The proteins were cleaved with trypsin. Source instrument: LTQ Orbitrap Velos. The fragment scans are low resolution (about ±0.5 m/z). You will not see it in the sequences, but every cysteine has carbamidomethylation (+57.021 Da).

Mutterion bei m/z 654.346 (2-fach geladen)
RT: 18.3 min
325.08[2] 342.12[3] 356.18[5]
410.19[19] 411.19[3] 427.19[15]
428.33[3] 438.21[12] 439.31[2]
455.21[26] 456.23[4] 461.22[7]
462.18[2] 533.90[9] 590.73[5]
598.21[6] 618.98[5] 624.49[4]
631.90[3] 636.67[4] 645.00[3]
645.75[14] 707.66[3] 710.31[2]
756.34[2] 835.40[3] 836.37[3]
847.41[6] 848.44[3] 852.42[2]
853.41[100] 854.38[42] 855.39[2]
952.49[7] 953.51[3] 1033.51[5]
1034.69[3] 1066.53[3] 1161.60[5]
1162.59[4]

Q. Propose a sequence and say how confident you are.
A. AGLNVPSAHWQK (secure)

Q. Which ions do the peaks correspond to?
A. 461.22 (y3 +WQK), 598.21 (y4 +H), 756.34 (y6 +SA), 853.41 (y7 +P), 952.49 (y8 +V), 1066.53 (y9 +N), 533.90 (y9^2), 618.98 (y11^2 +GL), 356.18 (b4), 455.21 (b5 +V), 710.31 (b8 +PSA), 847.41 (b9 +H), 1033.51 (b10 +W), 835.40 (y7-18), 438.21 (b5-17), 427.19 (y7^2 or a5), 439.31 (b5-17 isotope), 456.23 (b5 isotope), 462.18 (y3 isotope), 848.44 (b9 isotope), 854.38 (y7 isotope), 953.51 (y8 isotope), 1034.69 (b10 isotope)

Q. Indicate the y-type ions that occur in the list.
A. y3, y4, y6, y7, y8, y9 and y11.

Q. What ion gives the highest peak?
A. The peak at m/z 853.41 is assigned to y7, which represents the last 7 residues (PSAHWQK), charge 1+.

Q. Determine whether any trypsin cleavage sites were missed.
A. None.